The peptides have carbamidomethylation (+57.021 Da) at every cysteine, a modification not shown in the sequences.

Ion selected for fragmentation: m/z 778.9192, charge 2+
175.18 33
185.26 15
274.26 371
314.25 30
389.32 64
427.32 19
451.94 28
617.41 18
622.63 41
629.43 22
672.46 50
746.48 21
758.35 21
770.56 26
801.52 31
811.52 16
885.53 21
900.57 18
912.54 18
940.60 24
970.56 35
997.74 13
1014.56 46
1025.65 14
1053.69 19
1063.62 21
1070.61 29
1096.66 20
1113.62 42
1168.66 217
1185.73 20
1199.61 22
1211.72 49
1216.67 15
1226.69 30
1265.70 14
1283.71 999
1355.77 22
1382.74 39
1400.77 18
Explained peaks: b11 at 1283.71, y2 at 274.26, b10 at 1168.66, y3 at 389.32, y8-NH3 at 1014.56, y9-NH3 at 1113.62, y10^2+ at 622.63, b12 at 1382.74, y1 at 175.18, b3 at 314.25, y10-NH3 at 1226.69, y7^2+ at 451.94, b8 at 940.60, y11-NH3 at 1355.77, y6 at 746.48, y7-NH3 at 885.53, b4 at 427.32, b9 at 1053.69, y5 at 617.41, b7 at 811.52, b2 at 185.26, b11-H2O at 1265.70
Best hit: ALELVERELDDVR (0.99)
Molecular formula: C66H113N19O24; Theoretical neutral mass: 1555.8206 Da; Share of listed intensity explained: 83%; Bond coverage: 10 of 12; Residues whose order the peaks leave open: A1-L2, V5-E6

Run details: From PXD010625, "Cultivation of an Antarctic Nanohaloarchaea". Conditions of this sample: run type: fraction series; organism: Candidatus Nanohaloarchaeum antarcticus with Halorubrum lacusprofundi (enrichment co-culture); material: cells (whole cell protein extract); extract: SDS-PAGE gel slice, in-gel trypsin digest; fraction: gel slice below 52 kDa. Enzyme: trypsin. Source instrument: Orbitrap Fusion Lumos. Expect fragment mass errors of up to 0.5 m/z.